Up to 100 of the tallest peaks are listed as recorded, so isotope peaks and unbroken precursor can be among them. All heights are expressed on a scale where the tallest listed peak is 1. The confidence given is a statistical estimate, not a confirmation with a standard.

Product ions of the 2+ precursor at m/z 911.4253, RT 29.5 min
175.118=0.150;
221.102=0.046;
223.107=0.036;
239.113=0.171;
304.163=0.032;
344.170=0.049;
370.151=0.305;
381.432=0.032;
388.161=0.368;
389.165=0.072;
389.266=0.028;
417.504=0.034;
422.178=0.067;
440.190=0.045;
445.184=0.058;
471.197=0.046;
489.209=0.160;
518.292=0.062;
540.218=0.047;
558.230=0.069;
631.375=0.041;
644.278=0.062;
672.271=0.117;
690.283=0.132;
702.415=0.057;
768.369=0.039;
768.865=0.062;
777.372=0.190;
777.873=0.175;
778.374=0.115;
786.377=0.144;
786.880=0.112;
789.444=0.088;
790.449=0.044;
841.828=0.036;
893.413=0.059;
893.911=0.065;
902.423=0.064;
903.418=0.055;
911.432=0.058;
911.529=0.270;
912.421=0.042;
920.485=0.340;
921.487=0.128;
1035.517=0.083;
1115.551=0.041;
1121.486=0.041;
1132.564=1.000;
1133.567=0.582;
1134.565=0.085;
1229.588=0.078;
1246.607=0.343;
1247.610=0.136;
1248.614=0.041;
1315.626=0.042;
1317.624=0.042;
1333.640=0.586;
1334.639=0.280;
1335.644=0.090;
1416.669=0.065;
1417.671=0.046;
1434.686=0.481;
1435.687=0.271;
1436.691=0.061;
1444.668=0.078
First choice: SYHTSNPDMSALTLER (firm, 99%)
Theoretical neutral mass: 1820.8363 Da | Precursor mass error: -0.1 ppm | Explained intensity: 86% | Cleavages seen: 13 of 15 | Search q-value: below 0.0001 | Source protein: PKD domain containing protein (Fjoh_0604, A5FMD4) | Organism: Flavobacterium johnsoniae | Order taken from the database: S1-Y2, T13-L14
Annotated peaks: 175.12 y1, 221.10 internal HT-H2O, 223.11 a2, 239.11 internal HT, 304.16 y2, 370.15 b3-H2O, 388.16 b3, 389.17 b3 iso1, 440.19 internal HTSN, 471.20 b4-H2O, 489.21 b4, 518.29 y4, 558.23 b5-H2O, 631.38 y5, 672.27 b6-H2O, 690.28 b6, 702.42 y6, 777.37 y14-H2O^2, 777.87 y14-H2O^2 iso1, 778.37 y14-H2O^2 iso2, 786.38 y14^2, 786.88 y14^2 iso1, 789.44 y7, 790.45 y7 iso1, 902.42 precursor-H2O^2, 920.49 y8, 921.49 y8 iso1, 1035.52 y9, 1132.56 y10, 1133.57 y10 iso1, 1134.57 y10 iso2, 1229.59 y11-NH3, 1246.61 y11, 1247.61 y11 iso1, 1248.61 y11 iso2, 1315.63 y12-H2O, 1333.64 y12, 1334.64 y12 iso1, 1335.64 y12 iso2, 1416.67 y13-H2O, 1417.67 y13-H2O iso1, 1434.69 y13, 1435.69 y13 iso1, 1436.69 y13 iso2

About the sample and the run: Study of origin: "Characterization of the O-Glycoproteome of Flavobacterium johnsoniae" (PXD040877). Sampled organism(s): Flavobacterium johnsoniae UW101. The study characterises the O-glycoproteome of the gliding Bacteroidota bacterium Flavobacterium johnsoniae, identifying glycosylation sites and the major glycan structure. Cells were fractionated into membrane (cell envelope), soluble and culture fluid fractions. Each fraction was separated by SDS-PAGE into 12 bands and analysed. Sample conditions: strain: UW101; extract: SDS-PAGE gel bands, trypsin digest. Protease for the digest: trypsin. The mass spectrometer was Orbitrap Fusion Lumos.